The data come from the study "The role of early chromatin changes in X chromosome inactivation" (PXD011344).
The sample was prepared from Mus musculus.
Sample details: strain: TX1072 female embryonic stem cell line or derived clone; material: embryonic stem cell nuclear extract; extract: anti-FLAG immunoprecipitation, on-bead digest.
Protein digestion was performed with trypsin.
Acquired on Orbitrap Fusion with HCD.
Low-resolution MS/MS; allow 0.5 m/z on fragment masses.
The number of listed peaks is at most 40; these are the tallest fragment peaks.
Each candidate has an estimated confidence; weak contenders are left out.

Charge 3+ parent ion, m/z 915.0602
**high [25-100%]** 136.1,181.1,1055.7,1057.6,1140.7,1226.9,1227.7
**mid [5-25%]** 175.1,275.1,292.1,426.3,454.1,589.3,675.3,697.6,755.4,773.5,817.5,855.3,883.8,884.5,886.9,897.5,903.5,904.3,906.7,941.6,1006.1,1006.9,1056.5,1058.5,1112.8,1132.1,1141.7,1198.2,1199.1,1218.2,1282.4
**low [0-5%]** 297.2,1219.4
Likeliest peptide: YQGDGIVEDDEETMENNEEKKDR
Confidence: near certain
Lower-ranked matches: n/a
PTMs: none; Calculated mass: 2742.1563 Da; Error: +0.9 ppm; Cleavages seen: 10 of 22; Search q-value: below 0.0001; Order not fixed by the main ion series: Y1-Q2, G5-I6, D10-E12, T13-E18, E19-D22
Fragment annotation:
- 175.1: y1
- 675.3: y5
- 697.6: y11^2+
- 883.8: y14^2+
- 941.6: y15^2+
- 1006.1: y16^2+
- 1055.7: y17^2+
- 1140.7: y19^2+
- 1198.2: y20^2+
- 1226.9: y21^2+
- 292.1: b2
- 817.5: y13-H2O^2+
- 275.1: b2-NH3
- 136.1: imm. Y